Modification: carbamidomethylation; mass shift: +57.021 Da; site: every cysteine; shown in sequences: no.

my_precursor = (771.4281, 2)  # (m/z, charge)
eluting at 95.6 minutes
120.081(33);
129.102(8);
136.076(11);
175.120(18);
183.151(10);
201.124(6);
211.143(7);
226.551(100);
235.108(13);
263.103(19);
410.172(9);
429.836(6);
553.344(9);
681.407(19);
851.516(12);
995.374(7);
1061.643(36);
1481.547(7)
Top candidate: DFFAPLAVGAPAPLR
Confidence: 0.99
Modified residues: none
Explained intensity: 56%
Cleavages seen: 7 of 14
Fragment annotation: 1061.643 (y11+); 120.081 (imm F); 263.103 (b2+); 681.407 (y7+); 175.120 (y1+); 235.108 (a2+); 851.516 (y9+); 183.151 (int. PL-CO); 410.172 (b3+); 553.344 (y5+); 211.143 (int. PL)

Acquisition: Sample details: material: tomb wall material. Digestion was done with trypsin. For these measurements the instrument was Orbitrap Exploris 480 and fragmentation was done by HCD.